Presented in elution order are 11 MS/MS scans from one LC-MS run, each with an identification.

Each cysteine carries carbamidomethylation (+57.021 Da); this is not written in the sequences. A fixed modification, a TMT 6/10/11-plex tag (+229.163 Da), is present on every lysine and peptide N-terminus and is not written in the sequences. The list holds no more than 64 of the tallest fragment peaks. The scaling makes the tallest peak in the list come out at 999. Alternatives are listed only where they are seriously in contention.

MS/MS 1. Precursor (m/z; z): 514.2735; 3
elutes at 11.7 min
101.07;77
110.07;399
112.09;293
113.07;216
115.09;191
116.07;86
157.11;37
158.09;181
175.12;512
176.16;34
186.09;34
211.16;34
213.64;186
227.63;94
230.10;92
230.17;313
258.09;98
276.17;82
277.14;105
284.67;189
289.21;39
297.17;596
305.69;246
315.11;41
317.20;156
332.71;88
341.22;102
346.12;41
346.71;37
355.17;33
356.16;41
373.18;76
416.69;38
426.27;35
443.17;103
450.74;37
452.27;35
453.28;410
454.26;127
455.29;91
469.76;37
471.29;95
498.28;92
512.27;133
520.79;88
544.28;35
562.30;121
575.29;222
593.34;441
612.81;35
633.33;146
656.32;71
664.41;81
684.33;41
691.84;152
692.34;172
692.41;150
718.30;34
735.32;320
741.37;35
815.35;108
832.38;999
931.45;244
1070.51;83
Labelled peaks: y1 at 175.12, y2 at 276.17, y5 at 575.29, y6 at 735.32, y7 at 832.38, y7²⁺ at 416.69, y8 at 931.45, y9²⁺ at 544.28, y10²⁺ at 612.81, b1 at 317.20, b2 at 454.26, b2²⁺ at 227.63, b3²⁺ at 305.69, b7²⁺ at 512.27, b9²⁺ at 633.33, y1-H2O at 157.11, y1-NH3 at 158.09, y3-NH3 at 373.18, y6-NH3 at 718.30, y7-NH3 at 815.35, y9-NH3 at 1070.51, b3-NH3 at 593.34, b3-NH3²⁺ at 297.17, b4-NH3 at 692.41, b4-NH3²⁺ at 346.71, a1 at 289.21, a2 at 426.27, int(GQ) at 186.09, int(PC-CO) at 230.10, int(PC) at 258.09, int(PCG) at 315.11, int(CGQ) at 346.12, int(PCGQ) at 443.17, imm Q at 101.07, imm H at 110.07, imm R-NH3 at 112.09, whole tag at 230.17
Peptide call: SHRVPCGQNTR
ID confidence: 99%
Close rivals: none close
Formula: C59[13C]4H106N23[15N]O19S
Backbone bonds with an ion: 9 of 10
Protein's organism: Mus musculus
Precursor neutral mass: 1539.799 Da
Residues whose order the peaks leave open: Q8-N9

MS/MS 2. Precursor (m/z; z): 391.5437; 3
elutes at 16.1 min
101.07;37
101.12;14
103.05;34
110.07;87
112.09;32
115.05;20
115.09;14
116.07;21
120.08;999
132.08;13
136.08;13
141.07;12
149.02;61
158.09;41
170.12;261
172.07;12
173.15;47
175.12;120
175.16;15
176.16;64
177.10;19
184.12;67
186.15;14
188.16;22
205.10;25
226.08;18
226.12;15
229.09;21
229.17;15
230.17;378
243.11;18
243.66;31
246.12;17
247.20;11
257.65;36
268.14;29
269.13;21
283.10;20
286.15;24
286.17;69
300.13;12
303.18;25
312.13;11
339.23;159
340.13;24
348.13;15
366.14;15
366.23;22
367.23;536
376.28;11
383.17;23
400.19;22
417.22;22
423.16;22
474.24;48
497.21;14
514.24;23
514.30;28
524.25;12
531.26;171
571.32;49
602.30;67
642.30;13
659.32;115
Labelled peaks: y1 at 175.12, y2 at 303.18, y3 at 417.22, y4 at 474.24, y5 at 531.26, y6 at 602.30, y7 at 659.32, b1 at 367.23, b1²⁺ at 184.12, b2 at 514.30, b2²⁺ at 257.65, b3 at 571.32, b3²⁺ at 286.17, y1-NH3 at 158.09, y2-NH3 at 286.15, y3-NH3 at 400.19, y5-NH3 at 514.24, y7-NH3 at 642.30, a1 at 339.23, int(GG) at 115.05, int(GN) at 172.07, int(FG-CO) at 177.10, int(FG) at 205.10, int(GGN) at 229.09, int(NQ) at 243.11, int(GNQ) at 300.13, imm Q at 101.07, imm H at 110.07, imm R-NH3 at 112.09, imm F at 120.08, whole tag at 230.17
Peptide call: HFGAGGNQR
ID confidence: 99%
Close rivals: none close
Formula: C47[13C]4H78N17[15N]O14
Backbone bonds with an ion: 8 of 8
Protein's organism: Mus musculus
Precursor neutral mass: 1171.609 Da
Residues whose order the peaks leave open: none

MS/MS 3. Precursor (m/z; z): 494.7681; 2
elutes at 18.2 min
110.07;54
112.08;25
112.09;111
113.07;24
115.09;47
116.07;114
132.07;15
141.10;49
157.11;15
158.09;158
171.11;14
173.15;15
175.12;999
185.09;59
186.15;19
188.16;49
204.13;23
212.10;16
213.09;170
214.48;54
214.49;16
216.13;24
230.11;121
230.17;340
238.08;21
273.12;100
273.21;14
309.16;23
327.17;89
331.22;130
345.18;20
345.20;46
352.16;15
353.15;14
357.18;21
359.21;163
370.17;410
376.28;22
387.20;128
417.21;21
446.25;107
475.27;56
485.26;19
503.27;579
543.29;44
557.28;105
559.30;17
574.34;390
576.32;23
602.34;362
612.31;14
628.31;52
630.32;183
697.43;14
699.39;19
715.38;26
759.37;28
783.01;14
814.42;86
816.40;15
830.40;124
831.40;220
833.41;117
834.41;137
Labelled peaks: y1 at 175.12, y3 at 387.20, y5 at 543.29, y6 at 630.32, b1 at 359.21, b2 at 446.25, b3 at 503.27, b4 at 602.34, b5 at 699.39, b6 at 814.42, y1-H2O at 157.11, y1-NH3 at 158.09, y2-NH3 at 273.12, y3-NH3 at 370.17, y6-H2O at 612.31, b3-H2O at 485.26, a1 at 331.22, a3 at 475.27, a4 at 574.34, int(PD-CO) at 185.09, int(PD) at 213.09, imm R-NH3 at 112.09, whole tag at 230.17
Peptide call: ESGVPDR
ID confidence: 99%
Close rivals: none close
Formula: C38[13C]4H70N11[15N]O15
Backbone bonds with an ion: 6 of 6
Precursor neutral mass: 987.522 Da
Residues whose order the peaks leave open: none

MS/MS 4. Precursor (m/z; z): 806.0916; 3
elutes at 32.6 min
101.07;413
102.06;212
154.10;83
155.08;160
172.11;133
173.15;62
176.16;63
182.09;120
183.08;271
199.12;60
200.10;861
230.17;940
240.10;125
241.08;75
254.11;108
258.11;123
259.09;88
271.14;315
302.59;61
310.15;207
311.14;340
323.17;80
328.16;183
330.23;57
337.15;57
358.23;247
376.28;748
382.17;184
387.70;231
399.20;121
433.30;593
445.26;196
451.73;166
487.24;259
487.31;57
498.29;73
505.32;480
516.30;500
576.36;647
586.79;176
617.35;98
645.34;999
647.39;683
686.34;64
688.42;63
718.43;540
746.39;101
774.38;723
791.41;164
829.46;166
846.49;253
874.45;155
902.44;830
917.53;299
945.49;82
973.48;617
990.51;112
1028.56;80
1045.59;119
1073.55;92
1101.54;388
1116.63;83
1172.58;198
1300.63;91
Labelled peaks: y1 at 376.28, y2 at 505.32, y3 at 576.36, y4 at 647.39, y5 at 718.43, y6 at 846.49, y7 at 917.53, y8 at 1045.59, y9 at 1116.63, b1 at 358.23, b2 at 445.26, b3 at 516.30, b4 at 645.34, b5 at 774.38, b6 at 902.44, b7 at 973.48, b8 at 1101.54, b9 at 1172.58, b10 at 1300.63, y2-H2O at 487.31, y6-NH3 at 829.46, y8-NH3 at 1028.56, b3-H2O at 498.29, a1 at 330.23, a4 at 617.35, a5 at 746.39, a6 at 874.45, a7 at 945.49, a8 at 1073.55, int(QA-CO) at 172.11, int(QA) at 200.10, int(EQ-H2O) at 240.10, int(EE-H2O) at 241.08, int(EQ) at 258.11, int(EE) at 259.09, int(AQA) at 271.14, int(QAQ) at 328.16, int(QAQA) at 399.20, imm Q at 101.07, imm E at 102.06, whole tag at 230.17
Peptide call: QSAEEQAQAQAQAQAAAEK
ID confidence: 99%
Close rivals: none close
Formula: C94[13C]8H168N28[15N]2O37
Backbone bonds with an ion: 18 of 18
Protein's organism: Mus musculus
Precursor neutral mass: 2415.253 Da
Residues whose order the peaks leave open: none

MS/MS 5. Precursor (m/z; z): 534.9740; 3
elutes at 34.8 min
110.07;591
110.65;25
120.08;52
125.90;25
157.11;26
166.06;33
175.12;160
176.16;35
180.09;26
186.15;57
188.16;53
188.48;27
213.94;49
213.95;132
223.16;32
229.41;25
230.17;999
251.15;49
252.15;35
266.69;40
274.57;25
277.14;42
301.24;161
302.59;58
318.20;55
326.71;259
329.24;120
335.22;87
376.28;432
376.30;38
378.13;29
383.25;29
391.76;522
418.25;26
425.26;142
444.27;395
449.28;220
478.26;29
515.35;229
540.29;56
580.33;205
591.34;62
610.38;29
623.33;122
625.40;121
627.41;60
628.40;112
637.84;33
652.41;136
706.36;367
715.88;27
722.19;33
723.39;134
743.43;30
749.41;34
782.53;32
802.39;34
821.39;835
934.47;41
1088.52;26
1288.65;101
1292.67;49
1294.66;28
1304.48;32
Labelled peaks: y1 at 376.28, y2²⁺ at 266.69, y3²⁺ at 335.22, y4 at 782.53, y4²⁺ at 391.76, y5²⁺ at 449.28, y7²⁺ at 580.33, y8²⁺ at 637.84, b1 at 329.24, b2 at 444.27, b3 at 591.34, b4 at 706.36, b5 at 821.39, b6 at 934.47, y2-NH3 at 515.35, y3-NH3 at 652.41, y3-NH3²⁺ at 326.71, y4-NH3²⁺ at 383.25, a1 at 301.24, int(IH-CO) at 223.16, int(IH) at 251.15, int(DFD) at 378.13, imm H at 110.07, imm F at 120.08, whole tag at 230.17
Peptide call: VDFDDIHRK
ID confidence: 99%
Close rivals: none close
Formula: C66[13C]8H117N17[15N]2O20
Backbone bonds with an ion: 8 of 8
Precursor neutral mass: 1601.900 Da
Residues whose order the peaks leave open: none

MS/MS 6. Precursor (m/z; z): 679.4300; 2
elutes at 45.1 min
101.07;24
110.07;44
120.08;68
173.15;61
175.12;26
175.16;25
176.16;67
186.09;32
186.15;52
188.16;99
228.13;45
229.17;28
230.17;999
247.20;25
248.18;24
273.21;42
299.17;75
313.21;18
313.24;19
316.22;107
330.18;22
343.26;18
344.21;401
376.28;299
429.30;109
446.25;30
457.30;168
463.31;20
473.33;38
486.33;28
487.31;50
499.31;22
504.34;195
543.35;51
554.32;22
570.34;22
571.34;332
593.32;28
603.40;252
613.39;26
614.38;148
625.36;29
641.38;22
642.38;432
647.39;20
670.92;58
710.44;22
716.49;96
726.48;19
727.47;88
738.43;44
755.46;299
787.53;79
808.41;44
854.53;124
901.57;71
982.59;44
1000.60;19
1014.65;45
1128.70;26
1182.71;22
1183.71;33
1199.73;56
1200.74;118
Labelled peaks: y1 at 376.28, y2 at 504.34, y3 at 603.40, y4 at 716.49, y5 at 787.53, y6 at 901.57, y7 at 1014.65, b1 at 344.21, b2 at 457.30, b3 at 571.34, b4 at 642.38, b5 at 755.46, b6 at 854.53, b7 at 982.59, y2-H2O at 486.33, y2-NH3 at 487.31, b3-NH3 at 554.32, b4-NH3 at 625.36, b5-NH3 at 738.43, a1 at 316.22, a2 at 429.30, a3 at 543.35, a4 at 614.38, a5 at 727.47, p-NH3²⁺ at 670.92, int(NA) at 186.09, int(LN) at 228.13, int(LNA) at 299.17, imm Q at 101.07, whole tag at 230.17
Peptide call: NLNAIVQK
ID confidence: 90%
Close rivals: none close
Formula: C55[13C]8H110N14[15N]2O16
Backbone bonds with an ion: 7 of 7
Protein's organism: Mus musculus
Precursor neutral mass: 1356.845 Da
Residues whose order the peaks leave open: none

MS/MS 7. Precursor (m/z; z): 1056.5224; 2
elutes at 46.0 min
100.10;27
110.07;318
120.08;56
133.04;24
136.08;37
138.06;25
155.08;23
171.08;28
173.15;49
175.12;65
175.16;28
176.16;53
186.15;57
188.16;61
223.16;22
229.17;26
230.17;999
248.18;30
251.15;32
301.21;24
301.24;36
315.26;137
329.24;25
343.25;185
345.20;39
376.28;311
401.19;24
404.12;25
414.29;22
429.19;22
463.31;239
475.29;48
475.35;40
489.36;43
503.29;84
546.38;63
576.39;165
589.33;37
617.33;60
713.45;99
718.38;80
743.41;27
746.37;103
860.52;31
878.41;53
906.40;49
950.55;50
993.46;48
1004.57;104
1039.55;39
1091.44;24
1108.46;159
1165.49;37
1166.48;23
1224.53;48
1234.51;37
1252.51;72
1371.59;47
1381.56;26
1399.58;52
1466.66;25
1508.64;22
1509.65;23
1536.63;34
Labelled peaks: y1 at 376.28, y2 at 463.31, y3 at 576.39, y4 at 713.45, y5 at 860.52, y7 at 1004.57, b1 at 343.25, b2 at 503.29, b3 at 617.33, b4 at 746.37, b5 at 906.40, b7 at 1108.46, b8 at 1165.49, b9 at 1252.51, b10 at 1399.58, b11 at 1536.63, b7-NH3 at 1091.44, b9-H2O at 1234.51, b10-H2O at 1381.56, a1 at 315.26, a2 at 475.29, a3 at 589.33, a4 at 718.38, a5 at 878.41, a9 at 1224.53, a10 at 1371.59, a11 at 1508.64, int(HL-CO) at 223.16, int(HL) at 251.15, int(CNE) at 404.12, int(GSFH) at 429.19, imm H at 110.07, imm F at 120.08, imm C(cam) at 133.04, whole tag at 230.17, a11 isotope at 1509.65
Peptide call: LCNECSDGSFHLSK
ID confidence: 99%
Close rivals: none close
Formula: C83[13C]8H144N22[15N]2O29S2
Backbone bonds with an ion: 12 of 13
Protein's organism: Mus musculus
Precursor neutral mass: 2111.030 Da
Residues whose order the peaks leave open: S6-D7

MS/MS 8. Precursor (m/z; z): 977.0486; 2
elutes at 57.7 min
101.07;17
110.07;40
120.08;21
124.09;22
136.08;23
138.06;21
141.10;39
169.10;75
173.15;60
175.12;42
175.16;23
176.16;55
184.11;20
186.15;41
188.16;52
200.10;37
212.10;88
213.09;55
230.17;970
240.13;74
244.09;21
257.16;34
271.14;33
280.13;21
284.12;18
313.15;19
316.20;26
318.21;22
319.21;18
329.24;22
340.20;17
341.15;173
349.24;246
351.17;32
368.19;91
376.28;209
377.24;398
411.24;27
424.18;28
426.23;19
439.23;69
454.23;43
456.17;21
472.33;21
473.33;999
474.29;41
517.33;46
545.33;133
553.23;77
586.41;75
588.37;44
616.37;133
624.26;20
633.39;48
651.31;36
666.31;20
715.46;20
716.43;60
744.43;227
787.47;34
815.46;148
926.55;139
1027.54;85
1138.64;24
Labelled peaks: y1 at 376.28, y2 at 473.33, y3 at 586.41, y4 at 715.46, y6 at 926.55, y8 at 1138.64, b1 at 377.24, b2 at 474.29, b3 at 545.33, b4 at 616.37, b5 at 744.43, b6 at 815.46, b8 at 1027.54, a1 at 349.24, a3 at 517.33, a4 at 588.37, a5 at 716.43, a6 at 787.47, int(PA-CO) at 141.10, int(PA) at 169.10, int(PN-CO) at 184.11, int(AQ) at 200.10, int(PN) at 212.10, int(PD) at 213.09, int(PAA) at 240.13, int(NE) at 244.09, int(AAQ) at 271.14, int(APD) at 284.12, int(PNE) at 341.15, int(PAAQ) at 368.19, int(PDPN) at 424.18, int(PAAQA) at 439.23, int(PNEI) at 454.23, int(DPNE) at 456.17, int(PDPNE) at 553.23, int(PDPNEI) at 666.31, imm Q at 101.07, imm F at 120.08, whole tag at 230.17
Peptide call: FPAAQAPDPNEIPK
ID confidence: 99%
Close rivals: none close
Formula: C84[13C]8H143N19[15N]2O25
Backbone bonds with an ion: 11 of 13
Protein's organism: Mus musculus
Precursor neutral mass: 1952.083 Da
Residues whose order the peaks leave open: P7-D8, P9-N10

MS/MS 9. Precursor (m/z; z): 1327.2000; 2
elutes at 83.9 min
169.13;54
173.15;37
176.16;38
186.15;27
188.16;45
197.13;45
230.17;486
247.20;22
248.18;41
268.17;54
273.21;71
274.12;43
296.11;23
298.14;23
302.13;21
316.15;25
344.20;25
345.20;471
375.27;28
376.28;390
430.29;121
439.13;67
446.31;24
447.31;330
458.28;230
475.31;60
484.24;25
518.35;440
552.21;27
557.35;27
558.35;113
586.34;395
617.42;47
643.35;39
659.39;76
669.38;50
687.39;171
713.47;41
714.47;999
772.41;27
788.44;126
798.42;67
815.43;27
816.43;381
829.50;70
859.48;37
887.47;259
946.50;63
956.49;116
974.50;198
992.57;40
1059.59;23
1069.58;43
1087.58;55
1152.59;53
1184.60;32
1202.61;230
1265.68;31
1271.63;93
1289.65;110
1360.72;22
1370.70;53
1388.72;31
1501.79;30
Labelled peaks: y1 at 376.28, y2 at 447.31, y3 at 518.35, y4 at 617.42, y5 at 714.47, y6 at 829.50, y7 at 992.57, y8 at 1152.59, y9 at 1265.68, b1 at 345.20, b2 at 458.28, b3 at 586.34, b4 at 687.39, b5 at 816.43, b6 at 887.47, b7 at 974.50, b8 at 1087.58, b9 at 1202.61, b10 at 1289.65, b11 at 1388.72, b12 at 1501.79, b4-H2O at 669.38, b5-H2O at 798.42, b7-H2O at 956.49, b8-H2O at 1069.58, b9-H2O at 1184.60, b10-H2O at 1271.63, b11-H2O at 1370.70, a2 at 430.29, a3 at 558.35, a4 at 659.39, a5 at 788.44, a6 at 859.48, a7 at 946.50, a8 at 1059.59, a11 at 1360.72, int(PV-CO) at 169.13, int(PV) at 197.13, int(PVA) at 268.17, int(LC) at 274.12, int(SLD-H2O) at 298.14, int(TEA) at 302.13, int(SLD) at 316.15, int(CYD) at 439.13, int(LCYD) at 552.21, whole tag at 230.17
Peptide call: DLQTEASLDSVLCYDPVAAK
ID confidence: 99%
Close rivals: none close
Formula: C110[13C]8H191N25[15N]2O39S
Backbone bonds with an ion: 19 of 19
Protein's organism: Mus musculus
Precursor neutral mass: 2652.385 Da
Residues whose order the peaks leave open: none

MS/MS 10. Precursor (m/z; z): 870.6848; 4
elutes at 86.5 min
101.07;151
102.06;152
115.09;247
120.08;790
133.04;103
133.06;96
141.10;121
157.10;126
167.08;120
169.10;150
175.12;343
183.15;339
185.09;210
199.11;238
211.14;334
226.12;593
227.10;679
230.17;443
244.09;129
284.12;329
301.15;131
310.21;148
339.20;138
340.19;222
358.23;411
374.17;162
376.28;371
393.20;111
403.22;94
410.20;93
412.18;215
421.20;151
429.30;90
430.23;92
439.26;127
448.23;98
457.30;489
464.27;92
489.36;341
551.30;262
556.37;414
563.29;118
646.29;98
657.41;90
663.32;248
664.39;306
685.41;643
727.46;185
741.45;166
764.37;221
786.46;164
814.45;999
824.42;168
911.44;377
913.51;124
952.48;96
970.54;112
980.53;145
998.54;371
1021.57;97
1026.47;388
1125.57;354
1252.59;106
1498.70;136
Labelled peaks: y1 at 175.12, y3 at 448.23, y5 at 663.32, y6 at 764.37, y7 at 911.44, y8 at 1026.47, y12 at 1498.70, b1 at 358.23, b2 at 457.30, b3 at 556.37, b4 at 685.41, b5 at 814.45, b7 at 998.54, b7-H2O at 980.53, a2 at 429.30, a4 at 657.41, a5 at 786.46, a7 at 970.54, int(PA-CO) at 141.10, int(PS-CO) at 157.10, int(PS-H2O) at 167.08, int(PA) at 169.10, int(LP-CO) at 183.15, int(PS) at 185.09, int(EP-CO) at 199.11, int(LP) at 211.14, int(PQ) at 226.12, int(EP) at 227.10, int(DQ) at 244.09, int(PAD) at 284.12, int(PQL) at 339.20, int(PEF) at 374.17, int(PSPQ) at 410.20, int(PADQ) at 412.18, int(PADQFS) at 646.29, imm Q at 101.07, imm E at 102.06, imm F at 120.08, imm C(cam) at 133.04, whole tag at 230.17
Peptide call: QVVEEPSPQLPADQFSPEFVDFTSQCLR
ID confidence: 90%
Close rivals: none close
Formula: C152[13C]4H236N37[15N]O50S
Backbone bonds with an ion: 13 of 27
Protein's organism: Mus musculus
Precursor neutral mass: 3478.710 Da
Residues whose order the peaks leave open: P6-S7, P8-S16, P17-V20, S24-Q25, C26-L27

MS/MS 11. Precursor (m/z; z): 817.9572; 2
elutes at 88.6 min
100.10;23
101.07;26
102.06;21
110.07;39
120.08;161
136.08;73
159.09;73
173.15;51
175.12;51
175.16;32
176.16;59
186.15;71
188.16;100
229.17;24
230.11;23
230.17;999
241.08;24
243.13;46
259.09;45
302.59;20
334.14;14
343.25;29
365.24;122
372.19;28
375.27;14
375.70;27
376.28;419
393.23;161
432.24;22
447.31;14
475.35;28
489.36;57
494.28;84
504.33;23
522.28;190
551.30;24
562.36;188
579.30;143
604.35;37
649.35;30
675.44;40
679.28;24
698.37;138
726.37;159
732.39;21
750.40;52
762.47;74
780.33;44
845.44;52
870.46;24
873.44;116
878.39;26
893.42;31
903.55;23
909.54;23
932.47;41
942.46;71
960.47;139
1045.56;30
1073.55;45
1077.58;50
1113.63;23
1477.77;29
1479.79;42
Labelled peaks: y1 at 376.28, y2 at 562.36, y3 at 675.44, y4 at 762.47, y5 at 909.54, y7 at 1113.63, b1 at 393.23, b2 at 522.28, b3 at 579.30, b4 at 726.37, b5 at 873.44, b6 at 960.47, b7 at 1073.55, b6-H2O at 942.46, a1 at 365.24, a2 at 494.28, a3 at 551.30, a4 at 698.37, a5 at 845.44, a6 at 932.47, a7 at 1045.56, int(EGF) at 334.14, imm E at 102.06, imm F at 120.08, imm Y at 136.08, imm W at 159.09, whole tag at 230.17
Peptide call: YEGFFSLWK
ID confidence: 99%
Close rivals: none close
Formula: C76[13C]8H117N13[15N]2O18
Backbone bonds with an ion: 8 of 8
Protein's organism: Mus musculus
Precursor neutral mass: 1633.900 Da
Residues whose order the peaks leave open: none

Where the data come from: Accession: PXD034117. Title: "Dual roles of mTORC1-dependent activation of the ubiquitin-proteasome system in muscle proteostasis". Origin (species): Mus musculus. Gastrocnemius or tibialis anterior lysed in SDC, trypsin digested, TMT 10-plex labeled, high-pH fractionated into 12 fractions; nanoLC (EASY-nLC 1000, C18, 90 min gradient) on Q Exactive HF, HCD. The sample: material: skeletal muscle. The digest was prepared with trypsin. The peptides were measured on Q Exactive HF.